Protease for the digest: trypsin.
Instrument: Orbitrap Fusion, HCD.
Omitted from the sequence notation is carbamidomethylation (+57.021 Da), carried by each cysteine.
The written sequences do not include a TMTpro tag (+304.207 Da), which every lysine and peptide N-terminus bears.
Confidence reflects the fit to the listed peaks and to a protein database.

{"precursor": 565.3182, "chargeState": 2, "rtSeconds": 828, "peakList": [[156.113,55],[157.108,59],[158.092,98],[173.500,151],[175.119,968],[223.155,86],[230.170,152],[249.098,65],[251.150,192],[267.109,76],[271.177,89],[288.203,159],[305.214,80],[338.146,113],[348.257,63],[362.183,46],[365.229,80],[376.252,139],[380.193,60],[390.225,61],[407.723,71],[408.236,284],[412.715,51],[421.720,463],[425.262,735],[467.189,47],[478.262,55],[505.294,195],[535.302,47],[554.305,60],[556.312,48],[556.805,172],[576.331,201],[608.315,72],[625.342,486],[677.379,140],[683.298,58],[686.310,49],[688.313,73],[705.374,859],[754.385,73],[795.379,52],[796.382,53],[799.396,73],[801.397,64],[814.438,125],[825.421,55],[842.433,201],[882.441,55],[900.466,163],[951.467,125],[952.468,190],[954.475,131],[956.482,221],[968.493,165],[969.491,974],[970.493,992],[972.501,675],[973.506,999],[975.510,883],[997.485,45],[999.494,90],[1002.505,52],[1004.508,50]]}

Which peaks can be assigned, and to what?
175.119 [y1], 288.203 [y2], 425.262 [y3], 554.305 [y4], 625.342 [y5], 754.385 [y6], 376.252 [b1], 505.294 [b2], 576.331 [b3], 705.374 [b4], 842.433 [b5], 421.720 [b5^2+], 478.262 [b6^2+], 157.108 [y1-H2O], 158.092 [y1-NH3], 271.177 [y2-NH3], 408.236 [y3-NH3], 608.315 [y5-NH3], 412.715 [b5-H2O^2+], 348.257 [a1], 677.379 [a4], 814.438 [a5], 556.312 [parent-H2O^2+], 556.805 [parent-NH3^2+], 223.155 [internal HL-CO], 249.098 [internal EH-H2O], 251.150 [internal HL], 267.109 [internal EH], 338.146 [internal AEH], 362.183 [internal EHL-H2O], 380.193 [internal EHL], 467.189 [internal EAEH], 305.214 [cleaved tag]

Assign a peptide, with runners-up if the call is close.
AEAEHLR [99%]

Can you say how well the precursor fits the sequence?
Error in ppm: +0.6 (calculated m/z 565.3179).

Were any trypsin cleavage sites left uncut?
Zero.